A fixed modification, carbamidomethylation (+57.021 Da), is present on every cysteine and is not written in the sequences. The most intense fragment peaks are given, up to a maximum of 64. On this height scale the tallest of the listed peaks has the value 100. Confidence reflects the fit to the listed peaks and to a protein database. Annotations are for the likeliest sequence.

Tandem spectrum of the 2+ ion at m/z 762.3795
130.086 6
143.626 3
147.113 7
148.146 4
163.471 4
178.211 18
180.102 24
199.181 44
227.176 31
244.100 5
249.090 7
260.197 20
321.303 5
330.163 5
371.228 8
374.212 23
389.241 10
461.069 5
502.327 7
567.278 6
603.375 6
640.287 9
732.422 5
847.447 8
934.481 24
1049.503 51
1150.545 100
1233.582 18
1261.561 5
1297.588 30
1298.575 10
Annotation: 147.11 [y1 +K], 260.20 [y2 +L], 389.24 [y3 +E], 502.33 [y4 +I], 603.38 [y5 +T], 732.42 [y6 +E], 847.45 [y7 +D], 934.48 [y8 +S], 1049.50 [y9 +D], 1150.55 [y10 +T], 1297.59 [y11 +M[+15.9949]], 227.18 [b2 +IL], 374.21 [b3 +M[+15.9949]], 130.09 [y1-NH3], 371.23 [y3-H2O], 1233.58 [y11-CH4SO], 640.29 [y11-H2O++], 199.18 [a2], 249.09 [M[+15.9949]T internal]
Peptide: ILM[+15.9949]TDSDETIELK (confident, 99%)
Mods: oxidation on M3; Chemical formula: C64H110N14O26S; Theoretical neutral mass: 1522.7436 Da; Bonds covered: 11 of 12; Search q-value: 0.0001; Taxon: Trichoplusia ni; Residues the ladder does not order: none

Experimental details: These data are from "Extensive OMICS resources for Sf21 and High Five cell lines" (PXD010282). Species listed for the study: Spodoptera frugiperda and Trichoplusia ni. Proteolytic enzyme: trypsin. Fragments with a clear isotope pattern were recalculated as singly charged ions.